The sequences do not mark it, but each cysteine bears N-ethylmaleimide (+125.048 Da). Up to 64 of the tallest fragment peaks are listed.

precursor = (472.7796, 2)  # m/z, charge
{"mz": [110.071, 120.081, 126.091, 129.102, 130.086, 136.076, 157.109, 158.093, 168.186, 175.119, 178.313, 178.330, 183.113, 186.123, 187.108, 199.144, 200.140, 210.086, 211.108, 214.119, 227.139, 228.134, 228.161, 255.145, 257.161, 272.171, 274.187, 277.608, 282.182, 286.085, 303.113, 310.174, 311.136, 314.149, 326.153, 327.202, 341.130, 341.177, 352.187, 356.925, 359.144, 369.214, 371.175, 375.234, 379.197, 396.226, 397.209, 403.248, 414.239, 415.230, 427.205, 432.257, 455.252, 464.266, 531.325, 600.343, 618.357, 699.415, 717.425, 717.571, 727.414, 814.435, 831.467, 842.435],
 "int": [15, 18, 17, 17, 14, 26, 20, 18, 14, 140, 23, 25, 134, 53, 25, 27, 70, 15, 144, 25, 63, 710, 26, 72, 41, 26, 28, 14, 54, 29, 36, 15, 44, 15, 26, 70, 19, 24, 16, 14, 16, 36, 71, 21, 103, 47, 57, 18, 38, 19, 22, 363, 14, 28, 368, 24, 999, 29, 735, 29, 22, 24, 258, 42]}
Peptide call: LNVSVGTVR
Certainty: 99%
Not ruled out: -
Chemical formula: C40H73N13O13
Precursor error: -0.5 ppm
Observed mass: 943.545 Da
Explained peaks: 157.109 -> y1-H2O; 158.093 -> y1-NH3; 175.119 -> y1; 186.123 -> int. NV-CO; 187.108 -> int. VS; 200.140 -> a2; 211.108 -> b2-NH3; 214.119 -> int. NV; 228.134 -> b2; 257.161 -> y2-NH3; 274.187 -> y2; 310.174 -> b3-NH3; 327.202 -> b3; 375.234 -> y3; 396.226 -> b4-H2O; 397.209 -> b4-NH3; 415.230 -> y4-NH3; 432.257 -> y4; 464.266 -> prec-NH3²⁺; 531.325 -> y5; 600.343 -> y6-H2O; 618.357 -> y6; 699.415 -> y7-H2O; 717.425 -> y7; 814.435 -> y8-NH3; 831.467 -> y8

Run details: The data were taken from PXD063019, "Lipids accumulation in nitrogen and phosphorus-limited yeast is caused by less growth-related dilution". Organisms in this study: Yarrowia lipolytica and Rhodotorula toruloides. Experimental condition: strain: IFO0880; material: cells; method: label-free data-dependent acquisition, Orbitrap Fusion Lumos. Cleaved with trypsin. The fragmentation method was HCD.